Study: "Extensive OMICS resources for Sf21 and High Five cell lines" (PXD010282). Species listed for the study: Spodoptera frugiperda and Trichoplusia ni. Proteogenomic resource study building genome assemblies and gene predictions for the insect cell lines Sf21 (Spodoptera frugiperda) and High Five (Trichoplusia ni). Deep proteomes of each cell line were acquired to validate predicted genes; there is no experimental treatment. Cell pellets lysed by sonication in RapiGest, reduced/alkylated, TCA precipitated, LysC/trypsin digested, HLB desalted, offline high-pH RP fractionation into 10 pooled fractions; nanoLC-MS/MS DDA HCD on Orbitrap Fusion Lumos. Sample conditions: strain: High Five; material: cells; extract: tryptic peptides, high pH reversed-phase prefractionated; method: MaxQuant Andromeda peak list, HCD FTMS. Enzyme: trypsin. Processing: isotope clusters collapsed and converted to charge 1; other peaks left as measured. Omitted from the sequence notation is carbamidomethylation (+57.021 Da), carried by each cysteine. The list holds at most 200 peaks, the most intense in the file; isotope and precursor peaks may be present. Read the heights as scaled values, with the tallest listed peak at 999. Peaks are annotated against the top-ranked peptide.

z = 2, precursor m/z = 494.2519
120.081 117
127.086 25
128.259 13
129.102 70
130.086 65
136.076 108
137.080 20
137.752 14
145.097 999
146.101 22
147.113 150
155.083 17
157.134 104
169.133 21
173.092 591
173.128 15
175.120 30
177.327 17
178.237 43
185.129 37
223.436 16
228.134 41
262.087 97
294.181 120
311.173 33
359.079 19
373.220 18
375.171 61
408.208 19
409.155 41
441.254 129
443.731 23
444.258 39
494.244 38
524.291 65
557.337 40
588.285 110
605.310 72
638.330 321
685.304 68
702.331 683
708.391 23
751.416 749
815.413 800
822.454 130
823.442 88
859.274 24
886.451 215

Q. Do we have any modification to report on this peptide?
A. Yes, it has oxidation on M5.

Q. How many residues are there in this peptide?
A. The peptide has 8 residues.

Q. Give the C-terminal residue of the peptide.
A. Lysine, i.e. K.

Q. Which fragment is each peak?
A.
147.113  y1 +K
294.181  y2 +F
441.254  y3 +F
588.285  y4 +M(ox)
702.331  y5 +N
815.413  y6 +L
408.208  y6^2+
886.451  y7 +A
443.731  y7^2+
173.092  b2 +TA
129.102  y1-H2O
130.086  y1-NH3
524.291  y4-CH4SO
638.330  y5-CH4SO
685.304  y5-NH3
751.416  y6-CH4SO
822.454  y7-CH4SO
155.083  b2-H2O
145.097  a2
157.134  internal-AL-CO
185.129  internal-AL
228.134  internal-LN
262.087  internal-NM(ox)
375.171  internal-LNM(ox)
409.155  internal-NM(ox)F
120.081  immonium F
146.101  a2 isotope

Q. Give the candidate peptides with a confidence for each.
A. TALNM(ox)FFK
Assignment confidence: 99%

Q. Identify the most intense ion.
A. Ion: a2. m/z: 145.097. Corresponds to the first 2 residues (TA), charge 1+, minus CO.

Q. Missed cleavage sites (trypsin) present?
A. None present.

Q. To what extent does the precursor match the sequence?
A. The calculated m/z is 494.2520, so the error is -0.3 ppm.